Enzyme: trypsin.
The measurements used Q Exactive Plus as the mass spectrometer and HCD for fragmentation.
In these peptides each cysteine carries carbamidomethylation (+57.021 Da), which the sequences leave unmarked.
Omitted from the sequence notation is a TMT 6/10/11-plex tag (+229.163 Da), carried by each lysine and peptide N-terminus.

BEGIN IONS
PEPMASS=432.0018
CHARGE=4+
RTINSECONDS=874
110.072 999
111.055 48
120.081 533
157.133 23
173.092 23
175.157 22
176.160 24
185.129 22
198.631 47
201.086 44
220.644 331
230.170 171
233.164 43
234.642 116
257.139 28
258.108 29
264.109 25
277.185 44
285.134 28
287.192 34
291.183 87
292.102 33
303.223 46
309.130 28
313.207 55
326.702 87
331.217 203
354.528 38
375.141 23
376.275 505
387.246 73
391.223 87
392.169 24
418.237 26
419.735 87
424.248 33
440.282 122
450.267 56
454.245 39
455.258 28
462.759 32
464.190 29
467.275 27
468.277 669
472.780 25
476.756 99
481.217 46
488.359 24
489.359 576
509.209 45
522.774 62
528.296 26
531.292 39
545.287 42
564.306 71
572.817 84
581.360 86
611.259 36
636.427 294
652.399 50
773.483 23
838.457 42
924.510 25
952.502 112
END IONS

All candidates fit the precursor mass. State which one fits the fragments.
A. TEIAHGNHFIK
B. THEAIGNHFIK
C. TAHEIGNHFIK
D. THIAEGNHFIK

Best fit: D
Matched b and y ions stand at 13 for A, 15 for B, 13 for C and 20 for D.

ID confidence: 99%
Annotation: 376.275 (y(1)), 489.359 (y(2)), 636.427 (y(3)), 773.483 (y(4)), 387.246 (y(4)^2+), 472.780 (y(6)^2+), 572.817 (y(8)^2+), 331.217 (b(1)), 468.277 (b(2)), 234.642 (b(2)^2+), 581.360 (b(3)), 291.183 (b(3)^2+), 652.399 (b(4)), 326.702 (b(4)^2+), 391.223 (b(5)^2+), 838.457 (b(6)), 419.735 (b(6)^2+), 952.502 (b(7)), 476.756 (b(7)^2+), 545.287 (b(8)^2+), 528.296 (y(7)-18^2+), 564.306 (y(8)-17^2+), 450.267 (b(2)-18), 303.223 (a(1)), 440.282 (a(2)), 924.510 (a(7)), 157.133 (internal IA-28), 173.092 (internal AE-28), 185.129 (internal IA), 201.086 (internal AE), 257.139 (internal HF-28), 258.108 (internal AEG), 285.134 (internal HF), 309.130 (internal GNH), 110.072 (H immonium), 120.081 (F immonium), 230.170 (intact tag)